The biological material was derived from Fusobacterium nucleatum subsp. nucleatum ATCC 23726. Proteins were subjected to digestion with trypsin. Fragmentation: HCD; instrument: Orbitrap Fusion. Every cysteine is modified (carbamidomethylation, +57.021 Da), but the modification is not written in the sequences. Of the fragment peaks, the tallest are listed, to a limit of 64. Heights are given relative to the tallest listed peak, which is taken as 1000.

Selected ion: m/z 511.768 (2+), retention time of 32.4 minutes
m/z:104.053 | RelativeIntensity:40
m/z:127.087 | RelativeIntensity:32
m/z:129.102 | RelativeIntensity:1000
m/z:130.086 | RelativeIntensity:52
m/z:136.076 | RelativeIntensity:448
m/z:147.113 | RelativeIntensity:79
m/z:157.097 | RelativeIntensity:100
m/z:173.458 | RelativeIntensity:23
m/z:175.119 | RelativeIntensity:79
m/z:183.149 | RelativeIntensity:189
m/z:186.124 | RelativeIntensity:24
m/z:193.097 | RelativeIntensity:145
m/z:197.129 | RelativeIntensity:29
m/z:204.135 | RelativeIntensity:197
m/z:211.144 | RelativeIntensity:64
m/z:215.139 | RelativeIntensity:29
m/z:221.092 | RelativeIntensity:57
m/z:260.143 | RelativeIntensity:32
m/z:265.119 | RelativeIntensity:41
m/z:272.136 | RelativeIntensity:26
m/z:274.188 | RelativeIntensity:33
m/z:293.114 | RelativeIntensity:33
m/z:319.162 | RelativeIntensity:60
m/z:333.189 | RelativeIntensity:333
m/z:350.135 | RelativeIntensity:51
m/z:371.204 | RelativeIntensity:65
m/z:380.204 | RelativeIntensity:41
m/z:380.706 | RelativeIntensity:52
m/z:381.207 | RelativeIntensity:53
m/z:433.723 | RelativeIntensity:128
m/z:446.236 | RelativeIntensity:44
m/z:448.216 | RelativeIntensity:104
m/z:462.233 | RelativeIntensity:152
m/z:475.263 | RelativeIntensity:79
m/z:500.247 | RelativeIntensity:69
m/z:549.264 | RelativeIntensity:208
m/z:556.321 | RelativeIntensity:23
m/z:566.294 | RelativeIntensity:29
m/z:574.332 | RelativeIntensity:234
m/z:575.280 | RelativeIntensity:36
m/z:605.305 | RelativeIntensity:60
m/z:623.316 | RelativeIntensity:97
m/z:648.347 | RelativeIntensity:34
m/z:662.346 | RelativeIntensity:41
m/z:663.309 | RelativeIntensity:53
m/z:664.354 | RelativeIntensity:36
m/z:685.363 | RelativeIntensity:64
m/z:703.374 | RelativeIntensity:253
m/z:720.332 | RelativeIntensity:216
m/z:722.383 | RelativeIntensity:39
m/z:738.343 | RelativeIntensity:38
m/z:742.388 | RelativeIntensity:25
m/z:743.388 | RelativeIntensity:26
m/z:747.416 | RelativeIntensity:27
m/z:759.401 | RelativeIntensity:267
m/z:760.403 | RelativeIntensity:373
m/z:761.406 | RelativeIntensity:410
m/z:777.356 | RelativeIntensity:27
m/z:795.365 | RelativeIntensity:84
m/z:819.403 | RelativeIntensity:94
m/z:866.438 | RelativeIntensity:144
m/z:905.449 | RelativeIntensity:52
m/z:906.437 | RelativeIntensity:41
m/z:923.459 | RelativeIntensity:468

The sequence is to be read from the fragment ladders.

The uncharged mass of the precursor at m/z 511.768 (2+) is 1021.521 Da.

y-ion ladder, read starting at the C-terminus, from H2O plus a proton (19.018):
y1 147.113: +128.095 = K
y2 204.135: +57.022 = G
y3 319.162: +115.027 = D
y4 475.263: +156.101 = R
y5 574.332: +99.069 = V
y6 703.374: +129.042 = E
y7 866.438: +163.064 = Y
y8 923.459: +57.021 = G
Step from the final y ion to the whole peptide (MH+): 99.07 = V

We read the b series from the N-terminus, starting from a proton (1.007):
b(n) 157.097: +156.090 = maybe R, or G + V; order not shown
b(n) 819.403: +662.306 = a gap, not read here
From: last b ion; to: whole peptide (MH+ - H2O); difference: 185.12 = maybe G + K; order not shown

The peptide comes out as VGYEVRDGK, calculated mass 1021.519 Da.

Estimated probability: 99%
Marked peaks:
a2: 129.102
y8: 923.459
imm. Y: 136.076
y6: 703.374
y5: 574.332
y2: 204.135
y8^2: 462.233
int. GY-CO: 193.097
y7: 866.438
y7^2: 433.723
b2: 157.097
b7: 819.403
y4: 475.263
y1: 147.113
int. EVRD: 500.247
int. VRD: 371.204
y6-H2O: 685.363
y3: 319.162
int. GY: 221.092
y8-H2O: 905.449
y1-NH3: 130.086
int. GYE: 350.135
y8-NH3: 906.437
int. YE-CO: 265.119
int. YE: 293.114
int. RD: 272.136
y2-H2O: 186.124
y5-H2O: 556.321